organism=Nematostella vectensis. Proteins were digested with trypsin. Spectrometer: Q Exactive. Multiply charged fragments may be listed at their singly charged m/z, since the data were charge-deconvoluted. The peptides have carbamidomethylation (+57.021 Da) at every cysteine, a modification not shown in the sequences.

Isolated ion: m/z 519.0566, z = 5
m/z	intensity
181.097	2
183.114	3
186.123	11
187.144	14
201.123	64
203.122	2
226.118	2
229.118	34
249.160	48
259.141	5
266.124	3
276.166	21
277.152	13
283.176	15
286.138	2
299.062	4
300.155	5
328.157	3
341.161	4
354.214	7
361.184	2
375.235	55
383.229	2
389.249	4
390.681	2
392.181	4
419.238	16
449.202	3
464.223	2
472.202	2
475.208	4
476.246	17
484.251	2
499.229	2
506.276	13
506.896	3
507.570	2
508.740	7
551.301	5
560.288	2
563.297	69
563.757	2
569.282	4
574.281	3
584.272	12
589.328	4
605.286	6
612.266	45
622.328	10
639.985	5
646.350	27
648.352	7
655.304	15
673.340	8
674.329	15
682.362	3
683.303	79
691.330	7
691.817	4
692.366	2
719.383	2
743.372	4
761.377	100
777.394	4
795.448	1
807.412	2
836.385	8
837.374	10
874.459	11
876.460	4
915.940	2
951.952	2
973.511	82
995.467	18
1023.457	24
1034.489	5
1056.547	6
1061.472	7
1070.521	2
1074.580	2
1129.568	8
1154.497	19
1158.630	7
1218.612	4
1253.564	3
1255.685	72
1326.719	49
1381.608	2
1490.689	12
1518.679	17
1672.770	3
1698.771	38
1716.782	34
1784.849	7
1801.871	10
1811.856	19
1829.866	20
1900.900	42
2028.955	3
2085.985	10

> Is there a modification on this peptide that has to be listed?
None.

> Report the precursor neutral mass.
A neutral mass of 2590.247 Da follows from (m/z − 1.00728) × 5.

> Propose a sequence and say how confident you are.
RCGTHAPGWMVGAHPTLAQGMVTR
Estimated confidence: 99%

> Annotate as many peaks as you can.
b6 (683.30) | y5 (563.30) | internal VT (201.12) | y3 (375.24) | b5 (612.27) | b18 (1900.90) | b16-H2O (1698.77) | b16 (1716.78) | b9 (1023.46) | y2 (276.17) | b17 (1829.87) | b10 (1154.50) | b17-H2O (1811.86) | a9 (995.47) | b14 (1518.68) | a6 (655.30) | y6-NH3 (674.33) | y4 (506.28) | a5 (584.27) | a14 (1490.69) | a17 (1801.87) | b8 (837.37) | b20 (2085.99) | y6-H2O (673.34) | y10-NH3 (1056.55) | y2-NH3 (259.14) | b20-H2O++ (1034.49) | internal PGW (341.16) | b4 (475.21) | b11 (1253.56) | internal VT-H2O (183.11) | b14+++ (506.90) | internal GAH (266.12) | b19 (2028.96) | internal APG (226.12) | y14++ (719.38) | internal PGWM (472.20) | b7++ (390.68) | internal PTLA (383.23)

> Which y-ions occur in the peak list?
y2, y3, y4, y5 and y14.

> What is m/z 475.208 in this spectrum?
Assignment for m/z 475.208: b4, i.e. the first 4 residues (RCGT), charge 1+.